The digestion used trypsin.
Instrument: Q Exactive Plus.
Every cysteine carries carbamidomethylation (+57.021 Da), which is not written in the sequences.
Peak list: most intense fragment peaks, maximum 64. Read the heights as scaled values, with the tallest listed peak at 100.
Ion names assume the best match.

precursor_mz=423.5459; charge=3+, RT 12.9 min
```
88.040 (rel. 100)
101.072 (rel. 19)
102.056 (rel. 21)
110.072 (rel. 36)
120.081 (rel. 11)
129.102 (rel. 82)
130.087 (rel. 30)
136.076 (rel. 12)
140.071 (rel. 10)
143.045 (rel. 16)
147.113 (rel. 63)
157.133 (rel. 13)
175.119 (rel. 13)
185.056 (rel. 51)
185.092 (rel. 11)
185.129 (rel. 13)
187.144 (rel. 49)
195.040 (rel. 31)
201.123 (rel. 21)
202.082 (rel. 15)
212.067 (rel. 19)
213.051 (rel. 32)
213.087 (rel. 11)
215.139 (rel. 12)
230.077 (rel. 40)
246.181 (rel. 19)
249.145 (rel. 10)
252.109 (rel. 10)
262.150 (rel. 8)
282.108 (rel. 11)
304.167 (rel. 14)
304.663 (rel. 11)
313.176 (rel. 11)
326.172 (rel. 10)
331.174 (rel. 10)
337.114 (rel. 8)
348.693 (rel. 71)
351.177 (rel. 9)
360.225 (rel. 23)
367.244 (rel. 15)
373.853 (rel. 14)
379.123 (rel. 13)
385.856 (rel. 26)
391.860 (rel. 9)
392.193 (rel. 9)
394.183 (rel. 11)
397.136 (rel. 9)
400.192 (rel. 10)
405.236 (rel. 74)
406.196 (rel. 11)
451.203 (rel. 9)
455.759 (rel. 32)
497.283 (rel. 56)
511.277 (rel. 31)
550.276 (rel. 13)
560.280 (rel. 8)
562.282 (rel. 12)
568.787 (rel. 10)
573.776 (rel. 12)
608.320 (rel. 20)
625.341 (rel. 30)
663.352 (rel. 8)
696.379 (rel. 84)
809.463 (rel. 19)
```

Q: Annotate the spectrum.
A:
ion	m/z
y(1) +K	147.113
y(2) +V	246.181
y(3) +N	360.225
y(4) +H	497.283
y(4)^2	249.145
y(5) +Q	625.341
y(5)^2	313.176
y(6) +A	696.379
y(6)^2	348.693
y(7) +L	809.463
y(7)^2	405.236
y(8)^2 +T	455.759
b(2) +DN	230.077
y(1)-H2O	129.102
y(1)-NH3	130.087
y(5)-NH3	608.320
y(5)-NH3^2	304.663
y(9)-H2O^2	511.277
y(10)-NH3^2	568.787
b(2)-H2O	212.067
b(2)-NH3	213.051
a(1)	88.040
a(2)	202.082
internal LA-CO	157.133
internal LA	185.129
internal TL-CO	187.144
internal TL	215.139
internal HN	252.109
internal HNV	351.177
internal AQHN	451.203
Imm-Q	101.072
Imm-E	102.056
Imm-H	110.072

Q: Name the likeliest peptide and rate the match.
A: DNETLAQHNVK
Est. probability: 99%
Close rivals: none close

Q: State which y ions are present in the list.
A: y1, y2, y3, y4, y5, y6, y7 and y8.

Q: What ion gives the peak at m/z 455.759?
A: That's y(8)^2 at m/z 455.759, in other words the last 8 residues (TLAQHNVK), charge 2+.